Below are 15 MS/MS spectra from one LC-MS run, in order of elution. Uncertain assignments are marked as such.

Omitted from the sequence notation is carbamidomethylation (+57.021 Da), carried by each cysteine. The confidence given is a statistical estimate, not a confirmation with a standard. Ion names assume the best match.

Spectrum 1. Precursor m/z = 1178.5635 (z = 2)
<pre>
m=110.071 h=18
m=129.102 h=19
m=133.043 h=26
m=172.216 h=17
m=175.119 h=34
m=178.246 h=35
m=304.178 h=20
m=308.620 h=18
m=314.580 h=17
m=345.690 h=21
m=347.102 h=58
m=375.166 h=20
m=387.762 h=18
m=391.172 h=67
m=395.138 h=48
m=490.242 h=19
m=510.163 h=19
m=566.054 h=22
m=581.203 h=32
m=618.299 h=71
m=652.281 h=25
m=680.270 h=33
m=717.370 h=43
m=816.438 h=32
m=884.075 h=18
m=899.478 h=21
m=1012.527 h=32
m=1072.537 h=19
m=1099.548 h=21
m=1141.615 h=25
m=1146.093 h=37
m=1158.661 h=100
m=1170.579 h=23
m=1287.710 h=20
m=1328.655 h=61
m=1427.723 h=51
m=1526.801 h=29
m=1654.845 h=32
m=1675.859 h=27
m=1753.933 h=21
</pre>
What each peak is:
  1158.661 y10
  1287.710 y11 +E
  1675.859 y14 +MEQ
  395.138 b3 +AYC
  581.203 b5 +AD
  680.270 b6 +V
  129.102 y1-H2O
  1526.801 y13-H2O
  652.281 a6
  347.102 internal CAD
  510.163 internal YCAD
  110.071 imm(H)
  133.043 imm(C(cam))
Peptide: AYCADVMEQEPPHKDNPLLK via the M+1 peak
Confidence: 0.90

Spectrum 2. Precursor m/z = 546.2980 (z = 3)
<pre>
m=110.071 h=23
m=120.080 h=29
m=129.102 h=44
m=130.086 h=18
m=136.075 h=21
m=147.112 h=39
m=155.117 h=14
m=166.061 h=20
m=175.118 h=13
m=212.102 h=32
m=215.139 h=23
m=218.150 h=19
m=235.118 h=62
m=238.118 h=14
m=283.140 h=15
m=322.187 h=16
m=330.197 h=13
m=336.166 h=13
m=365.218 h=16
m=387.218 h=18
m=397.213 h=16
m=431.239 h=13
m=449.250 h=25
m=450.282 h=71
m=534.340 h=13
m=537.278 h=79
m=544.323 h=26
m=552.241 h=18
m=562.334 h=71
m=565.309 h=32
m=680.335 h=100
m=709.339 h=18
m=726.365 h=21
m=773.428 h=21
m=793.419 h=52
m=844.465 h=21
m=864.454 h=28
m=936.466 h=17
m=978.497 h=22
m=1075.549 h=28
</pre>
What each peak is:
  147.112 y1 +K
  450.282 y3 +FR
  565.309 y4 +D
  680.335 y5 +D
  793.419 y6 +L
  397.213 y6 2+
  864.454 y7 +A
  978.497 y8 +N
  1075.549 y9 +P
  235.118 b2 +PH
  336.166 b3 +T
  449.250 b4 +L
  562.334 b5 +L
  330.197 b6 2+ +P
  773.428 b7 +N
  387.218 b7 2+
  844.465 b8 +A
  129.102 y1-H2O
  130.086 y1-NH3
  431.239 b4-H2O
  544.323 b5-H2O
  534.340 a5
  212.102 internal PN
  215.139 internal TL
  283.140 internal PNA
  110.071 imm(H)
  120.080 imm(F)
Peptide: PHTLLPNALDDFRK
Confidence: 0.99

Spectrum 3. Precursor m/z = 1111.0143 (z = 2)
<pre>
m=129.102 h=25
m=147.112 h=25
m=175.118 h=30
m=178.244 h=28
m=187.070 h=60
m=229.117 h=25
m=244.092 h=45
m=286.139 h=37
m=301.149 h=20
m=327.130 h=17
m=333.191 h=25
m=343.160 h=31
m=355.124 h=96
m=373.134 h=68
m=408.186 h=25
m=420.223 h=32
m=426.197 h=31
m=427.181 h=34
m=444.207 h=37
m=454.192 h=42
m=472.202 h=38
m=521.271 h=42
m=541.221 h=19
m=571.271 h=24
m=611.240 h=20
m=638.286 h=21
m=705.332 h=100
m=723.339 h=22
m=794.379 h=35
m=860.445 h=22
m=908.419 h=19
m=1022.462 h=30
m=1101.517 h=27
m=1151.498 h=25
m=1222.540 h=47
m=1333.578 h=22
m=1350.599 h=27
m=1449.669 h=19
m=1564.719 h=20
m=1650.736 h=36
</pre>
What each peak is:
  147.112 y1 +K
  333.191 y2 +W
  420.223 y3 +S
  521.271 y4 +T
  723.339 y5 +W(+15.99)
  794.379 y6 +A
  908.419 y7 +N
  1022.462 y8 +N
  1151.498 y9 +E
  1222.540 y10 +A
  1350.599 y11 +Q
  1449.669 y12 +V
  1650.736 y14 +SN
  187.070 b2 +EG
  244.092 b3 +G
  373.134 b4 +E
  472.202 b5 +V
  571.271 b6 +V
  129.102 y1-H2O
  705.332 y5-H2O
  1333.578 y11-NH3
  355.124 b4-H2O
  454.192 b5-H2O
  444.207 a5
  229.117 internal EV
  286.139 internal GEV
  301.149 internal VSN
  343.160 internal GGEV
Peptide: EGGEVVSNVQAENNAW(+15.99)TSWK
Confidence: 0.90

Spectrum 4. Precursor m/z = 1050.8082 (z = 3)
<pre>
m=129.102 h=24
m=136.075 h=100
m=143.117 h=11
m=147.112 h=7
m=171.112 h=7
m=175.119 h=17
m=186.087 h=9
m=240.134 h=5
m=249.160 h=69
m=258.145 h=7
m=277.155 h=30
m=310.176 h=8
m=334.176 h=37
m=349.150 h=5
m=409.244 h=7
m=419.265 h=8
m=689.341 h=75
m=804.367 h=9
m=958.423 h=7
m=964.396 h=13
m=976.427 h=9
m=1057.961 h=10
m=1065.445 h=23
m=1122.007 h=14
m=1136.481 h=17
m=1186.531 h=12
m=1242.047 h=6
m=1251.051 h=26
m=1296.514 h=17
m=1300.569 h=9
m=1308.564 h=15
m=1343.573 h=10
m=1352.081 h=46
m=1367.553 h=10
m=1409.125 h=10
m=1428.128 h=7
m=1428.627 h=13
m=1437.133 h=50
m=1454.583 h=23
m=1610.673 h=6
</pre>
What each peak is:
  175.119 y1 +R
  689.341 y5
  804.367 y6 +D
  964.396 y7 +C
  1065.445 y8 +T
  1136.481 y9 +A
  1296.514 y10 +C
  1367.553 y11 +A
  1454.583 y12 +S
  1610.673 y14 +GV
  976.427 y17 2+ +RGQ
  1057.961 y18 2+ +Y
  1122.007 y19 2+ +K
  1186.531 y20 2+ +E
  1251.051 y21 2+ +E
  1308.564 y22 2+ +D
  1352.081 y23 2+ +S
  1437.133 y25 2+ +GL
  958.423 y25 3+
  277.155 b2 +YL
  334.176 b3 +G
  1242.047 y21-H2O 2+
  1343.573 y23-NH3 2+
  1428.128 y25-H2O 2+
  1428.627 y25-NH3 2+
  249.160 a2
  143.117 internal LG-CO
  171.112 internal LG
  186.087 internal GQ
  240.134 internal EK-H2O
  258.145 internal EK
  136.075 imm(Y)
Peptide: YLGLSDEEKYRGQGVSACATCDGFFYR via the M+1 peak
Confidence: 0.99

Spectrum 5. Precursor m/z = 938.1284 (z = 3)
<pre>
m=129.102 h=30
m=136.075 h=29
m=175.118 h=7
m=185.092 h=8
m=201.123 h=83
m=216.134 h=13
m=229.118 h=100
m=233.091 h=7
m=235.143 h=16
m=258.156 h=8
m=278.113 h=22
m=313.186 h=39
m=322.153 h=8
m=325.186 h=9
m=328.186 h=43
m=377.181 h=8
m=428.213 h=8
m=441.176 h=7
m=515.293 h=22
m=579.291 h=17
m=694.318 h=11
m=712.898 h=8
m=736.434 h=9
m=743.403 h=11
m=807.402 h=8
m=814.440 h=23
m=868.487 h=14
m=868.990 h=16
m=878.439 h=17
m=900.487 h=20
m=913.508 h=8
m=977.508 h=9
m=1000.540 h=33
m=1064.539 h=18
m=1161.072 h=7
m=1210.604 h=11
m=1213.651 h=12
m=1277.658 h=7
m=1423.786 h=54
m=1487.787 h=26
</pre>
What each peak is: -
Peptide: not identified

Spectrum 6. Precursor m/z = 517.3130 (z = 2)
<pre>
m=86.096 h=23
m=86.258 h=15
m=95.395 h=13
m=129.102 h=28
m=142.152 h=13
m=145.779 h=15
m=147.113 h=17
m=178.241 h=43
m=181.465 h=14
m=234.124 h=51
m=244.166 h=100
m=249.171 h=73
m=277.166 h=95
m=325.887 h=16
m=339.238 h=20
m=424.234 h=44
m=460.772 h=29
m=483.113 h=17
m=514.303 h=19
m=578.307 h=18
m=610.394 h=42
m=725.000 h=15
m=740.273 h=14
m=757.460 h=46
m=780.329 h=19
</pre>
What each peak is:
  147.113 y1 +K
  244.166 y2 +P
  610.394 y6
  757.460 y7 +F
  277.166 b2 +(+26.02)-LH
  424.234 b3 +F
  578.307 b5 +PG
  129.102 y1-H2O
  249.171 a2
  86.096 imm(L/I)
Peptide: (+26.02)-LHFPGIVPK
Confidence: 0.80

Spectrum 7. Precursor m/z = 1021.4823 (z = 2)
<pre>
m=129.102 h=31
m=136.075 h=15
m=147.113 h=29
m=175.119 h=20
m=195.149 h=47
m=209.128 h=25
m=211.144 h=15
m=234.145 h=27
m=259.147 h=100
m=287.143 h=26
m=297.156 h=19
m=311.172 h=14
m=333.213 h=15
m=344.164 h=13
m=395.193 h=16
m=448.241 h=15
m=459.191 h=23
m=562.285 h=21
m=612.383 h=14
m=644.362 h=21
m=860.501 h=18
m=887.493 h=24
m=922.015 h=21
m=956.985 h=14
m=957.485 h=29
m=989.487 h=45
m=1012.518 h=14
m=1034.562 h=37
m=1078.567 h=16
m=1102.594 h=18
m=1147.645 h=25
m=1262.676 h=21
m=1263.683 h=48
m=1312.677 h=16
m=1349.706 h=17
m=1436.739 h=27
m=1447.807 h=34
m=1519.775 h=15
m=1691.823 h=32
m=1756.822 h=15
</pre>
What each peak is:
  147.113 y1 +K
  234.145 y2 +S
  333.213 y3 +V
  448.241 y4 +D
  644.362 y6 +PV
  887.493 y8 +SR
  1034.562 y9 +F
  1147.645 y10 +I
  1262.676 y11 +D
  1349.706 y12 +S
  1436.739 y13 +S
  287.143 b2 +(+42.01)-MI
  344.164 b3 +G
  459.191 b4 +D
  129.102 y1-H2O
  1519.775 y14-CH4SO
  1691.823 y16-CH4SO
  259.147 a2
  989.487 precursor-CH4SO 2+
Peptide: (+42.01)-MIGDM(+15.99)SSDIFSRPVDVSK
Confidence: 0.85

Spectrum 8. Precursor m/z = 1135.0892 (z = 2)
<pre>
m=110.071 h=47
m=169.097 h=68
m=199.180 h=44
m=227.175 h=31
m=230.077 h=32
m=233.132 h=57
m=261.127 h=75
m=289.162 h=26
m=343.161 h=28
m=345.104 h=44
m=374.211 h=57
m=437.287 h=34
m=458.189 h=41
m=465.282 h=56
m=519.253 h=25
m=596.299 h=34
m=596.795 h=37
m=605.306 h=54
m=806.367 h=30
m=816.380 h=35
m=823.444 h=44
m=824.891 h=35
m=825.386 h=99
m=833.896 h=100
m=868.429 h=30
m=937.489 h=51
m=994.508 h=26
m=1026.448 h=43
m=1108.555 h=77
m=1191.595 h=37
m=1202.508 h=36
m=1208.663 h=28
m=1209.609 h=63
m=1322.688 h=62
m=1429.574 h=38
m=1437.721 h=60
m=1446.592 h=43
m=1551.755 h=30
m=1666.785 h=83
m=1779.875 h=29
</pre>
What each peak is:
  1208.663 y11
  816.380 b8-NH3
Peptide: SLPAFSQ(+0.98)TDINLSYALNTGKK
Confidence: 0.55

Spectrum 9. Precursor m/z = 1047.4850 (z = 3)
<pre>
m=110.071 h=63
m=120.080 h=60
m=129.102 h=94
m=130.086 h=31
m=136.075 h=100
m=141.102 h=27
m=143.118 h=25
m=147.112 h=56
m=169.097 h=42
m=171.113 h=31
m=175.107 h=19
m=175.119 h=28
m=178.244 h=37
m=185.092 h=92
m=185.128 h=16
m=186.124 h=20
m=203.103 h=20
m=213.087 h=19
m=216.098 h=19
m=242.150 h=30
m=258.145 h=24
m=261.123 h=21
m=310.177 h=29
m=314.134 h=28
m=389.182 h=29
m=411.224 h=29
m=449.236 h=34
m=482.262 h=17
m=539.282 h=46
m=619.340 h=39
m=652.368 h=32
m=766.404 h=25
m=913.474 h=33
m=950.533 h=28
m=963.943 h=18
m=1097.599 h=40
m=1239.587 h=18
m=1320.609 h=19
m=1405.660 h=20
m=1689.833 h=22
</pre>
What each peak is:
  147.112 y1 +K
  310.177 y2 +Y
  411.224 y3 +T
  482.262 y4 +A
  539.282 y5 +G
  652.368 y6 +L
  950.533 y9 +GLQ
  1097.599 y10 +F
  186.124 b2 +KG
  129.102 y1-H2O
  130.086 y1-NH3
  169.097 b2-NH3
  1320.609 b24-H2O 2+
  143.118 internal GL-CO
  171.113 internal GL
  242.150 internal LQ
  110.071 imm(H)
  120.080 imm(F)
  136.075 imm(Y)
Peptide: KGEPGYNVSSYMHGQQ(+0.98)YDFGLQLGATYK via the M+1 peak
Confidence: 0.35
Alternative assignments: KGEPGYNVSSYMHGQ(+0.98)QYDFGLQLGATYK via the M+1 peak (0.35); KGEPGYN(+0.98)VSSYMHGQQYDFGLQLGATYK via the M+1 peak (0.20)

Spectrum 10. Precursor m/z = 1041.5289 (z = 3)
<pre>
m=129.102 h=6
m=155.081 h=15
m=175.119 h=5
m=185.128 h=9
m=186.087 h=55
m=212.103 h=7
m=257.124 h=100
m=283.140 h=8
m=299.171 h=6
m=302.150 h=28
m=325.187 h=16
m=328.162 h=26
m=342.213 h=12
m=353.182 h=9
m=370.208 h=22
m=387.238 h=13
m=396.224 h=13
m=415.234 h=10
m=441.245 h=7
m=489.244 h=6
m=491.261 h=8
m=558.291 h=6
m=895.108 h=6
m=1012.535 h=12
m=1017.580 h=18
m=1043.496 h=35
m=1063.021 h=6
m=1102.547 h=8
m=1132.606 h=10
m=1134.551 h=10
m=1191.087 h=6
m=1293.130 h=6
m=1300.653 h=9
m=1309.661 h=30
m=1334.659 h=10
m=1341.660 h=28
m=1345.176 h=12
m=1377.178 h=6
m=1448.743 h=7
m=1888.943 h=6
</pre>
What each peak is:
  491.261 y4
  1017.580 y8
  1132.606 y9 +D
  1334.659 y11 +SD
  1341.660 y23 2+
  1377.178 y24 2+ +A
  186.087 b2 +AN
  257.124 b3 +A
  370.208 b4 +I
  441.245 b5 +A
  129.102 y1-H2O
  558.291 y9-NH3 2+
  353.182 b4-NH3
  342.213 a4
  185.128 internal AI
  299.171 internal NAI
Peptide: ANAIAQGFIETAMTQQLSDDIRKEWASK
Confidence: 0.40

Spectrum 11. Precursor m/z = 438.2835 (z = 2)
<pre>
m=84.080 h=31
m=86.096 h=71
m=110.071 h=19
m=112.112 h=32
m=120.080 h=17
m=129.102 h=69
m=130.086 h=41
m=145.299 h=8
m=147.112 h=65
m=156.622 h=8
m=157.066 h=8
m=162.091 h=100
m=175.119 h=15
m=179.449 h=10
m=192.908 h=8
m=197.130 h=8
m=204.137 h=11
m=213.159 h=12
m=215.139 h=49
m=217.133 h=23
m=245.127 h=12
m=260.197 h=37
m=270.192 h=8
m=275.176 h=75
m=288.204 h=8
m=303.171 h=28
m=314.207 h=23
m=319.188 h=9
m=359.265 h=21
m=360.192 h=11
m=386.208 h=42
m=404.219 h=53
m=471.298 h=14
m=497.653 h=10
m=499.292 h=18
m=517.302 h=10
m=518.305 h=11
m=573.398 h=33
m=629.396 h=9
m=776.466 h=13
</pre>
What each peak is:
  147.112 y1 +K
  260.197 y2 +L
  359.265 y3 +V
  573.398 y5 +TL
  303.171 b2 +(+26.02)-IY
  404.219 b3 +T
  517.302 b4 +L
  129.102 y1-H2O
  130.086 y1-NH3
  386.208 b3-H2O
  499.292 b4-H2O
  112.112 a1
  275.176 a2
  197.130 internal TL-H2O
  213.159 internal LV
  215.139 internal TL
  314.207 internal TLV
  84.080 imm(K-NH3)
  86.096 imm(L/I)
Peptide: (+26.02)-IYTLVLK
Confidence: 0.90

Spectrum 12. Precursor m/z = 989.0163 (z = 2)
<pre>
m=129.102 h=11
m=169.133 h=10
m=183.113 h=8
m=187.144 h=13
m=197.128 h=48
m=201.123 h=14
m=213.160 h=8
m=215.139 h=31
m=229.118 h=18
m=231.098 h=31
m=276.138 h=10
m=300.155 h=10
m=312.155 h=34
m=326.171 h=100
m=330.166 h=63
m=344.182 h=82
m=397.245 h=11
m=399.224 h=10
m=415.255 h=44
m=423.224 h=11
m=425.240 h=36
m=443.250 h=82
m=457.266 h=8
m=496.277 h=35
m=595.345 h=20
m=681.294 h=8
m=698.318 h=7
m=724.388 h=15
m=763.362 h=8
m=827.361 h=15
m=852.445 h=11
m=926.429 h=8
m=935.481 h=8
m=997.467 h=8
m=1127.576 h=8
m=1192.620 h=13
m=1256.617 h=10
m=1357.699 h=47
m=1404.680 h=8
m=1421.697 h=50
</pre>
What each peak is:
  423.224 y3 +KEF
  698.318 y5 +QM(+15.99)
  827.361 y6 +E
  926.429 y7 +V
  997.467 y8 +A
  1421.697 y12
  215.139 b2 +IT
  344.182 b3 +E
  443.250 b4 +V
  681.294 y5-NH3
  763.362 y6-CH4SO
  1357.699 y12-CH4SO
  1404.680 y12-NH3
  197.128 b2-H2O
  326.171 b3-H2O
  425.240 b4-H2O
  187.144 a2
  415.255 a4
  201.123 internal EV-CO
  213.160 internal VI
  229.118 internal EV
  231.098 internal TE
  276.138 internal M(+15.99)K
  300.155 internal DLA
  312.155 internal PVD
  330.166 internal TEV
  399.224 internal VDLA
  496.277 internal PVDLA
  595.345 internal PVDLAV
Peptide: ITEVIPVDLAVEQM(+15.99)KEF
Confidence: 0.99

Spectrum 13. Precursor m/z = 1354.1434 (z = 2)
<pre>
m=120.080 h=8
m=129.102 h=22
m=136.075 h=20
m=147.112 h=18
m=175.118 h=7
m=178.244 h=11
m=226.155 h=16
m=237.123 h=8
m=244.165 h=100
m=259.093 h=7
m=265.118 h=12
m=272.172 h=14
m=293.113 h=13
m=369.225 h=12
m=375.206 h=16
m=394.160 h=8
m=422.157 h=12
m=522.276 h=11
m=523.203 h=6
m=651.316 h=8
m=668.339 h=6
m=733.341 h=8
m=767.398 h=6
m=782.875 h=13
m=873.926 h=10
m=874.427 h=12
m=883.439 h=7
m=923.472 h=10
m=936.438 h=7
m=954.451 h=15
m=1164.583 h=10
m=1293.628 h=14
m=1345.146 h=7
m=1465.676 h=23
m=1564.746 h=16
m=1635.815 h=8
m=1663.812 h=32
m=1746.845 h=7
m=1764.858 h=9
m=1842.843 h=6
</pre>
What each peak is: -
Peptide: no peptide assigned

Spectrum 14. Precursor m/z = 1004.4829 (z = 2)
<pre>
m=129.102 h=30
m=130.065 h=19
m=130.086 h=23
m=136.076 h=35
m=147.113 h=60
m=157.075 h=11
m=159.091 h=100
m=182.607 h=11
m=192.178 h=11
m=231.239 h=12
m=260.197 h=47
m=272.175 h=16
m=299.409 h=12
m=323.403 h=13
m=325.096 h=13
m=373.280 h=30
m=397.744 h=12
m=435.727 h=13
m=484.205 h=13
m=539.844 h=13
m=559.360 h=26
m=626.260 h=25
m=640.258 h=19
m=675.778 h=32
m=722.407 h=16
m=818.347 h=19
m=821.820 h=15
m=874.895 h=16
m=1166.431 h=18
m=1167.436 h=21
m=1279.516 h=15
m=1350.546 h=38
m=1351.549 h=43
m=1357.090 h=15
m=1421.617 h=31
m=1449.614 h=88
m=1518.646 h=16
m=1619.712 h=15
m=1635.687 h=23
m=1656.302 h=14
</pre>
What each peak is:
  147.113 y1 +K
  260.197 y2 +L
  373.280 y3 +L
  559.360 y4 +W
  1166.431 b10
  1279.516 b11 +I
  640.258 b11 2+
  1350.546 b12 +A
  675.778 b12 2+
  1449.614 b13 +V
  1635.687 b14 +W
  818.347 b14 2+
  874.895 b15 2+ +L
  129.102 y1-H2O
  130.086 y1-NH3
  1421.617 a13
  136.076 imm(Y)
  159.091 imm(W)
  1167.436 b10 isotope
  1351.549 b12 isotope
Peptide: YGN(+0.98)DDERADEIAVWLLK
Confidence: 0.70

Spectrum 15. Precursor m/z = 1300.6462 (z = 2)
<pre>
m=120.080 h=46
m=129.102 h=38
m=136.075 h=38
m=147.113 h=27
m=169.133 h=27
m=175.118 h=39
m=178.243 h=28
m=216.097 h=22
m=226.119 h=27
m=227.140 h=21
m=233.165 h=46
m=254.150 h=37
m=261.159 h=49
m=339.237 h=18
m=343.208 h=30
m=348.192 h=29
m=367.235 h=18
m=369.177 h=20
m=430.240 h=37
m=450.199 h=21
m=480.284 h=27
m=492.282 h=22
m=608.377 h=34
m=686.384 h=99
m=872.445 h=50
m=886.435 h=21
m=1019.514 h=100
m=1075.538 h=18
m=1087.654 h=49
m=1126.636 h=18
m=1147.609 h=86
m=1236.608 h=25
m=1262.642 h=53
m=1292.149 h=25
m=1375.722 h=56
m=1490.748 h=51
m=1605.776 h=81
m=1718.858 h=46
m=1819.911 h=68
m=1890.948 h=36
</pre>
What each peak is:
  175.118 y1 +R
  343.208 y3 +PA
  430.240 y4 +S
  686.384 y6 +E(+14.02)I
  872.445 y8 +AD
  1019.514 y9 +F
  1147.609 y10 +K
  1262.642 y11 +D
  1375.722 y12 +I
  1490.748 y13 +D
  1605.776 y14 +D
  1718.858 y15 +L
  1819.911 y16 +T
  1890.948 y17 +A
  261.159 b2 +FI
  348.192 b3 +S
  233.165 a2
  216.097 internal SQ
  450.199 internal SSQF
  120.080 imm(F)
Peptide: FISSQFATLDDIDKFADE(+14.02)ISPAR
Confidence: 0.85

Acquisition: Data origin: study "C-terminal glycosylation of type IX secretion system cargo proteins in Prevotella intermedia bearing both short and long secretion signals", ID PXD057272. Sample species: Prevotella intermedia ATCC 25611 = DSM 20706. The protease here was trypsin. Analysis was carried out on Orbitrap Fusion Lumos.